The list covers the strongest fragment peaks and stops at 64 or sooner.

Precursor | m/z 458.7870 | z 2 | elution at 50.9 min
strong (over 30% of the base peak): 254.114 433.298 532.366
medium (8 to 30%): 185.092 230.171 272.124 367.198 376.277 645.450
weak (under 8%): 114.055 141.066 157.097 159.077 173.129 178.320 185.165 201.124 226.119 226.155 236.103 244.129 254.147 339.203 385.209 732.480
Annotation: 376.277 = y(1), 433.298 = y(2), 532.366 = y(3), 645.450 = y(4), 732.480 = y(5), 114.055 = b(1), 185.092 = b(2), 272.124 = b(3), 385.209 = b(4), 254.114 = b(3)-H2O, 367.198 = b(4)-H2O, 157.097 = a(2), 244.129 = a(3), 141.066 = internal-AS-H2O, 159.077 = internal-AS, 173.129 = internal-SL-CO, 201.124 = internal-SL, 230.171 = tag ion
Interpretation: (ac)-AASLVGK(tmt)
How sure: 0.99
Mods: acetylation on the N-terminus and a TMT 6/10/11-plex tag on K7
Theoretical neutral mass: 915.5592 Da
Error: +0.2 ppm
Explained intensity: 96%
Cleavages seen: 6 of 6
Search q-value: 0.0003
Source protein: Inosine triphosphate pyrophosphatase (ITPA, Q9BY32)
Precursor neutral mass: 915.559 Da

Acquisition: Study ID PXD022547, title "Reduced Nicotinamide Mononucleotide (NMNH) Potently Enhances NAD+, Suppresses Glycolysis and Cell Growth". This sample is of Homo sapiens origin. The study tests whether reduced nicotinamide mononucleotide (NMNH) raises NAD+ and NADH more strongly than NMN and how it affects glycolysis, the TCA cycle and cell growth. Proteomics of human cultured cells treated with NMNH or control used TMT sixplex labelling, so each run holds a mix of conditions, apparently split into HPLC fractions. Conditions of this sample: material: cultured cells. Enzyme: trypsin. Instrument and fragmentation method: Orbitrap Fusion Lumos, HCD.